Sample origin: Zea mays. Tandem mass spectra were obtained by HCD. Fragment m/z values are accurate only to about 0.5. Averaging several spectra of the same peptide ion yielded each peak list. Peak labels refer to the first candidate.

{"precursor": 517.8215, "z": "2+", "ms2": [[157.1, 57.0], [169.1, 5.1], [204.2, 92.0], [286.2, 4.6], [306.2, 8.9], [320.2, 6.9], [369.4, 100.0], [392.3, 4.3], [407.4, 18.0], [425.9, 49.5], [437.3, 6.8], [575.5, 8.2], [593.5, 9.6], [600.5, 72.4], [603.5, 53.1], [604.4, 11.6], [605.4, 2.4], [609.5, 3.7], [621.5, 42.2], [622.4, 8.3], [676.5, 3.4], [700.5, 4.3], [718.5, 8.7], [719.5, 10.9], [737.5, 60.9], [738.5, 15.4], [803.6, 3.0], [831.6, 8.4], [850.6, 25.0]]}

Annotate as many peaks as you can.
- 204.2: y2 +GK
- 600.5: y6
- 737.5: y7 +H
- 369.4: y7++
- 850.6: y8 +L
- 425.9: y8++
- 621.5: b6
- 718.5: b7 +P
- 831.6: b8 +I
- 719.5: y7-H2O
- 603.5: b6-H2O
- 700.5: b7-H2O
- 157.1: a2
- 407.4: a4
- 593.5: a6
- 803.6: a8
- 604.4: b6-H2O isotope
- 622.4: b6 isotope
- 738.5: y7 isotope

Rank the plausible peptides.
ALLHSVPIGK, 99%

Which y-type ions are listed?
y2, y6, y7 and y8.

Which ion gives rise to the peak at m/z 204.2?
What appears at m/z 204.2 is y2, namely the last 2 residues (GK), charge 1+.

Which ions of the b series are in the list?
b6, b7 and b8.

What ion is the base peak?
The ion at m/z 369.4 is y7++, corresponding to the last 7 residues (HSVPIGK), charge 2+.